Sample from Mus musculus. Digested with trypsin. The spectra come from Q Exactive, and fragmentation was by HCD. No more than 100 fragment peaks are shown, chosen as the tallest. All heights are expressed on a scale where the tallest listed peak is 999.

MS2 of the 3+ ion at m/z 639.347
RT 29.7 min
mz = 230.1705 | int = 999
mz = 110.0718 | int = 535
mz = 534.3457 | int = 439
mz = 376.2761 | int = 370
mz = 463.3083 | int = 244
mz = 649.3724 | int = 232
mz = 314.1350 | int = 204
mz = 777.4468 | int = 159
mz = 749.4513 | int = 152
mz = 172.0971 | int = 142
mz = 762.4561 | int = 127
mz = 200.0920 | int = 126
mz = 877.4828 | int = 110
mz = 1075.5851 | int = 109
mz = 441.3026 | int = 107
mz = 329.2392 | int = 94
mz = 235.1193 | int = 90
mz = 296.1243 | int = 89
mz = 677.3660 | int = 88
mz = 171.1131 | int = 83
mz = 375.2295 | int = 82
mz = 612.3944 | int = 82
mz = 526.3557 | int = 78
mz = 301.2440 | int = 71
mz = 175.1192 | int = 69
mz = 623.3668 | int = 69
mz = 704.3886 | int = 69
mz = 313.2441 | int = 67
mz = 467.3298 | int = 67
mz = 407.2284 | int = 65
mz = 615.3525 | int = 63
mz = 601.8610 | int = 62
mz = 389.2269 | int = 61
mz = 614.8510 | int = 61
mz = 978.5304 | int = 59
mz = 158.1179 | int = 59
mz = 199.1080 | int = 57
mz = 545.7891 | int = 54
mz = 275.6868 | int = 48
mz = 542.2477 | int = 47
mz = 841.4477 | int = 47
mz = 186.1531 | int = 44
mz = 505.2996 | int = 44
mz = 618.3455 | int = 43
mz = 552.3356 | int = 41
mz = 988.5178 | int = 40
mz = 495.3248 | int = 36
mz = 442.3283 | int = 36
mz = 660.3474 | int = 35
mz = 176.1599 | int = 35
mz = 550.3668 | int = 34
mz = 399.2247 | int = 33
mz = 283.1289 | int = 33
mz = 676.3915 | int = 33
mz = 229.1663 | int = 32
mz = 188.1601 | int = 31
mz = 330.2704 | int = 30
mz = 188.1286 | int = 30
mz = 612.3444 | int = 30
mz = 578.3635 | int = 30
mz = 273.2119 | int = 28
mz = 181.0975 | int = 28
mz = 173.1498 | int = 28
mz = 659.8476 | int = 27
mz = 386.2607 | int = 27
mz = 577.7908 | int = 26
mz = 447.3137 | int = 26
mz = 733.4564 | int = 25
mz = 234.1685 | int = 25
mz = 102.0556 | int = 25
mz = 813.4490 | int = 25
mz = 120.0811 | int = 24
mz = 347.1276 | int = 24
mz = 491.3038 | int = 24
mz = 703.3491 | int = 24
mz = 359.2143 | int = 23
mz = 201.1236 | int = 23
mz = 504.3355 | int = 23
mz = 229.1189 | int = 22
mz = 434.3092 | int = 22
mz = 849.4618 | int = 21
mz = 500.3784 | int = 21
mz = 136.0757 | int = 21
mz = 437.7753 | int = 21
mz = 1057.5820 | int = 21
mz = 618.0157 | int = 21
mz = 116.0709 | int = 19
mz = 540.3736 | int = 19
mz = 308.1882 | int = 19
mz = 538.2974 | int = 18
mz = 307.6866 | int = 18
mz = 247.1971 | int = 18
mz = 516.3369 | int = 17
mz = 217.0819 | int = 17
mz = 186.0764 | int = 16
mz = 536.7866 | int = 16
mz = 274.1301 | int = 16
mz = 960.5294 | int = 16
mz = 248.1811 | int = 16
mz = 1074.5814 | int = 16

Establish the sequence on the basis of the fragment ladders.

Precursor neutral mass is 1915.019 Da (m/z 639.347, charge state 3+).

The y ladder begins at 19.018 (water plus a proton) and is read from the C-terminus:
y1 376.2761: +357.2583 = K(+229.16)
y2 463.3083: +87.0322 = S
y3 534.3457: +71.0374 = A
y4 649.3724: +115.0267 = D
y5 762.4561: +113.0837 = L/I
y6 877.4828: +115.0267 = D
y7 978.5304: +101.0476 = T
y8 1075.5851: +97.0547 = P
Interval from the last y ion to the full peptide (MH+): 840.44 = an open gap

Start at 1.007 (a proton) and follow the b series from the N-terminus:
b1 329.2392: +328.2319 = V with the terminal +229.16
b(n) 704.3886: +375.1494 = an open gap
b(n) 841.4477: +137.0591 = H

Putting the steps together: [+229.1629]-V(375.1494 Da)HPTDLDASK[+229.1629]. This is not a full sequence. L is written for L/I.

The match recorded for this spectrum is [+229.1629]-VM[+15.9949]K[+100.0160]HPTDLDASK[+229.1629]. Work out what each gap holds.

- M[+15.9949]K[+100.0160]: calculated 375.146, observed 375.1494
Whole peptide: calculated 1915.013 Da, measured 1915.019.

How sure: 90%
Matched peaks: 230.1705 = cleaved tag | 110.0718 = immonium H | 534.3457 = y_3 | 376.2761 = y_1 | 463.3083 = y_2 | 649.3724 = y_4 | 314.1350 = int(PTD) | 777.4468 = b_4-CH4SO | 762.4561 = y_5 | 877.4828 = y_6 | 1075.5851 = y_8 | 329.2392 = b_1 | 296.1243 = int(PTD-H2O) | 301.2440 = a_1 | 704.3886 = b_3 | 978.5304 = y_7 | 542.2477 = int(PTDLD) | 841.4477 = b_4 | 618.3455 = prec-CH4SO+++ isotope | 676.3915 = a_3 | 577.7908 = b_7++ | 813.4490 = a_4 | 1057.5820 = y_8-H2O | 618.0157 = prec-CH4SO+++ | 538.2974 = y_8++ | 516.3369 = y_3-H2O | 960.5294 = y_7-H2O